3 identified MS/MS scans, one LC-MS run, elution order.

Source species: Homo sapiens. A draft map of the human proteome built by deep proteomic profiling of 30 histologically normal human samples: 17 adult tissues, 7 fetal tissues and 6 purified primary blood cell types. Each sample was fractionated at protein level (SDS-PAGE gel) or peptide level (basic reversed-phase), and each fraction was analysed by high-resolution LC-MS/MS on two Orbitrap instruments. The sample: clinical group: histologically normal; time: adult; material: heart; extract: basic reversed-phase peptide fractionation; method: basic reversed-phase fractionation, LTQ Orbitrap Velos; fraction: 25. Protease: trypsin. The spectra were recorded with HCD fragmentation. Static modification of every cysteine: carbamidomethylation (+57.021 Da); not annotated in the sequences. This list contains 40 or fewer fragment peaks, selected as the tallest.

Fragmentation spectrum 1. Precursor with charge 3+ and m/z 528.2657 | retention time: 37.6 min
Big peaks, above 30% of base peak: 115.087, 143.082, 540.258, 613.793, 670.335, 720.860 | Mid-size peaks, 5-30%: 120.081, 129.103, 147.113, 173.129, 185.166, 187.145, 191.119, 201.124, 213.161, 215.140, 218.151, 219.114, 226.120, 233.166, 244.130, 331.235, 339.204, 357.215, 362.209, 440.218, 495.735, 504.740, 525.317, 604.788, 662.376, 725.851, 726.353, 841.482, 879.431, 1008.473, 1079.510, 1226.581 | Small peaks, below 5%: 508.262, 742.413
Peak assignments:
  147.113 y1
  218.151 y2
  331.235 y3
  525.317 y5
  662.376 y6
  879.431 y8
  440.218 y8²⁺
  1008.473 y9
  504.740 y9²⁺
  1079.510 y10
  540.258 y10²⁺
  1226.581 y11
  613.793 y11²⁺
  670.335 y12²⁺
  720.860 y13²⁺
  143.082 b1
  244.130 b2
  357.215 b3
  129.103 y1-H2O
  201.124 y2-NH3
  495.735 y9-H2O²⁺
  604.788 y11-H2O²⁺
  226.120 b2-H2O
  339.204 b3-H2O
  115.087 a1
  187.145 internal TI-CO
  191.119 internal FA-CO
  215.140 internal TI
  219.114 internal FA
  362.209 internal TIF
  120.081 imm. F
Proposed peptide: (carb)-VTIFAEGCHGHLAK - confident, 99%
Formula: C69H107N21O20S
Precursor mass error: +1.9 ppm
Taxon: Homo sapiens

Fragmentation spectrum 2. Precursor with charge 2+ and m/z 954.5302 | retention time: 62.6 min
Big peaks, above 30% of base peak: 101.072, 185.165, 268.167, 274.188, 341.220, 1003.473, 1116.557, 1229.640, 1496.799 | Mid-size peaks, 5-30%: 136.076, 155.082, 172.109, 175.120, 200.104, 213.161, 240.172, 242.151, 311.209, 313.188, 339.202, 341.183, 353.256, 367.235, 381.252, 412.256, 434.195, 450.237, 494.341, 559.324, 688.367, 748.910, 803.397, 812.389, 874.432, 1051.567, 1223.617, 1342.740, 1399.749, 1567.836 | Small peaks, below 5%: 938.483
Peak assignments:
  175.120 y1
  274.188 y2
  559.324 y5
  688.367 y6
  803.397 y7
  874.432 y8
  1003.473 y9
  1116.557 y10
  1229.640 y11
  1342.740 y12
  1399.749 y13
  1496.799 y14
  748.910 y14²⁺
  1567.836 y15
  213.161 b2
  341.220 b3
  412.256 b4
  185.165 a2
  155.082 internal PG
  172.109 internal QA-CO
  200.104 internal QA
  242.151 internal IQ
  268.167 internal PGI
  313.188 internal IQA
  339.202 internal APGI
  381.252 internal PGII
  101.072 imm. Q
Proposed peptide: VIQAPGIIIEADEIGDVR - confident, 99%
Formula: C84H142N22O28
Precursor mass error: +5.0 ppm
Taxon: Homo sapiens

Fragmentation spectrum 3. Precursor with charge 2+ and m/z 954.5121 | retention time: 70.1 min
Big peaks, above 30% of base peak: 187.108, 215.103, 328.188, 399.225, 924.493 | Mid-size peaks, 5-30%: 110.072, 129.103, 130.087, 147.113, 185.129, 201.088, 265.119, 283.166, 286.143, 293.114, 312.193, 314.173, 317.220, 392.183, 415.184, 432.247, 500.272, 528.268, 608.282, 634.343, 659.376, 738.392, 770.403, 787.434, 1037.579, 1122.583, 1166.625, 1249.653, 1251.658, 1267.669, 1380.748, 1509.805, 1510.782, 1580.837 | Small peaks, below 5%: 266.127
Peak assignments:
  147.113 y1
  317.220 y3
  432.247 y4
  659.376 y6
  787.434 y7
  924.493 y8
  1037.579 y9
  1166.625 y10
  1267.669 y11
  634.343 y11²⁺
  1380.748 y12
  1509.805 y13
  1580.837 y14
  215.103 b2
  328.188 b3
  399.225 b4
  528.268 b5
  1249.653 b11
  129.103 y1-H2O
  130.087 y1-NH3
  770.403 y7-NH3
  187.108 a2
  500.272 a5
  185.129 internal LA
  201.088 internal AQ(deam)
  266.127 internal HQ
  286.143 internal LDG
  314.173 internal LAQ(deam)
  110.072 imm. H
Proposed peptide: DVLAQ(deam)ITELHQNLDGLK - confident, 99%
Formula: C83H138N22O29
Precursor mass error: +5.0 ppm
Taxon: Homo sapiens